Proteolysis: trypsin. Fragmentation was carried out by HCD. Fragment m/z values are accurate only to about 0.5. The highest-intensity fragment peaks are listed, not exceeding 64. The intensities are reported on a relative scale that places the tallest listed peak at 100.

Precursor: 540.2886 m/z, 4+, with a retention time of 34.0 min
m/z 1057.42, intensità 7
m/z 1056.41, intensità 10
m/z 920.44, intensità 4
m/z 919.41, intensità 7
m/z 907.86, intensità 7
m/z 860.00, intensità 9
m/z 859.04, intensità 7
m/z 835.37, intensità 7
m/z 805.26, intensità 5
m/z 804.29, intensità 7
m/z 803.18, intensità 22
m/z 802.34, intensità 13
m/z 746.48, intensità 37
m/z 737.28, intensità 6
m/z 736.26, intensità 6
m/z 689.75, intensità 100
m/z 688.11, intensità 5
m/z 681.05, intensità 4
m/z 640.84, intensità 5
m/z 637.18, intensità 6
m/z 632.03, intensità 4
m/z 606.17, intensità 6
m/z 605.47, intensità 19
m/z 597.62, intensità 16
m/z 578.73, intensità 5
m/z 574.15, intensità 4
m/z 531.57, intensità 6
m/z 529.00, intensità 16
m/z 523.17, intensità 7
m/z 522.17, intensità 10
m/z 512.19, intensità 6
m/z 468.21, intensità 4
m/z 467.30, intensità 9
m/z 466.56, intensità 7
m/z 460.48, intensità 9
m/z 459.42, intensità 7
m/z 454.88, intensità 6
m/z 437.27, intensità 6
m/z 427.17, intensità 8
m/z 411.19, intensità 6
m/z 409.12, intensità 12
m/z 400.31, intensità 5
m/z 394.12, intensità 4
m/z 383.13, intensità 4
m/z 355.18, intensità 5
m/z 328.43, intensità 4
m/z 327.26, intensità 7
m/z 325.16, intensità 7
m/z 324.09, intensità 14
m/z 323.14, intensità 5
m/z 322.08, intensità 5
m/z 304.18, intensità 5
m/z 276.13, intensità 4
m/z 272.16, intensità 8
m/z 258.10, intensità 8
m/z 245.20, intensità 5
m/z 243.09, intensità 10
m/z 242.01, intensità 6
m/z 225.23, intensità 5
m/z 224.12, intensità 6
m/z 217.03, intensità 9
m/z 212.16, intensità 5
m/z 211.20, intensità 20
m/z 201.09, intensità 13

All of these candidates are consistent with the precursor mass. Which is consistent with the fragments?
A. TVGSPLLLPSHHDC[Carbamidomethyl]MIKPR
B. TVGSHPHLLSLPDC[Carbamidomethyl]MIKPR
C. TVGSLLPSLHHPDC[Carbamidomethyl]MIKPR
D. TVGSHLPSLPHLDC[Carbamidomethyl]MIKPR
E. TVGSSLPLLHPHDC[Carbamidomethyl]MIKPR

Candidate A.

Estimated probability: 0.99
Marked peaks:
201.09 → b2
258.10 → b3
272.16 → y2
400.31 → y3
460.48 → y7^2
529.00 → y8^2
597.62 → y9^2
605.47 → y15^3
640.84 → y10^2
689.75 → y11^2
802.34 → y13^2
859.04 → y14^2
919.41 → y7
920.44 → y7+i
1056.41 → y8
1057.42 → y8+i